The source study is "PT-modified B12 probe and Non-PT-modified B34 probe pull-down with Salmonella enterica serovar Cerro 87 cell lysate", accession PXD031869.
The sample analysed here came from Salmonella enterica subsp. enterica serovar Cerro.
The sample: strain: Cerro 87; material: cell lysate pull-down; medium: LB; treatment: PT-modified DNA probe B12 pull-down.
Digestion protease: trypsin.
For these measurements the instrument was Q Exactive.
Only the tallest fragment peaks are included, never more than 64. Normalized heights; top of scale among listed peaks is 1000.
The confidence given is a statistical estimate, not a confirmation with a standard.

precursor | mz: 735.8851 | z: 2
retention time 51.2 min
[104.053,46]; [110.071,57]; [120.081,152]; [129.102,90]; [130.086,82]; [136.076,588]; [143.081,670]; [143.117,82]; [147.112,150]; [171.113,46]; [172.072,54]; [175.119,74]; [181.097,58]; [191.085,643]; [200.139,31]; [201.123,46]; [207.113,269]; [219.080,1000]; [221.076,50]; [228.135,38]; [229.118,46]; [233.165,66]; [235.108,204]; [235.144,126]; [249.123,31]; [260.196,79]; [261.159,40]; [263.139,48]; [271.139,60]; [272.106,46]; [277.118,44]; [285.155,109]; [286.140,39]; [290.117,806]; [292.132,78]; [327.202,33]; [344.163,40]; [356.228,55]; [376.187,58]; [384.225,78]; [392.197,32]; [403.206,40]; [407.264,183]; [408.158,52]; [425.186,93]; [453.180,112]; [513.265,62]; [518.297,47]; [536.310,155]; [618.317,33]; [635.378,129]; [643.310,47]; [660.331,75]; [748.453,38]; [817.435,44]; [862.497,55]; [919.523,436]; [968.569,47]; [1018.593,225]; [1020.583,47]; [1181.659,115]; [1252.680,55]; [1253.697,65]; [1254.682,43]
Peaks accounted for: y1 +K (147.112); y2 +I (260.196); y3 +F (407.264); y4 +E (536.310); y5 +V (635.378); y6 +I (748.453); y7 +N (862.497); y8 +G (919.523); y9 +V (1018.593); y10 +Y (1181.659); b2 +SM (219.080); b3 +A (290.117); b4 +Y (453.180); y1-H2O (129.102); y1-NH3 (130.086); y4-H2O (518.297); b3-H2O (272.106); a2 (191.085); a4 (425.186); GN internal (172.072); NI-CO internal (200.139); VE-CO internal (201.123); AY-CO internal (207.113); NI internal (228.135); VE internal (229.118); FI-CO internal (233.165); AY internal (235.108); YV-CO internal (235.144); EF-CO internal (249.123); FI internal (261.159); YV internal (263.139); VGN internal (271.139); EF internal (277.118); GNI internal (285.155); NIV internal (327.202); VEF internal (376.187); VGNI internal (384.225); imm. M (104.053); imm. F (120.081); imm. Y (136.076)
Candidate sequences:
1) SMAYVGNIVEFIK (firm, 99%)
Mass error: -2.2 ppm
Bonds covered: 11 of 12
Source protein: NAD-dependent epimerase/dehydratase family protein (A6E75_09010, A0A2T9Q355)
Protein positions: 196-208
Precursor neutral mass: 1469.756 Da
Residues the ladder does not order: S1-M2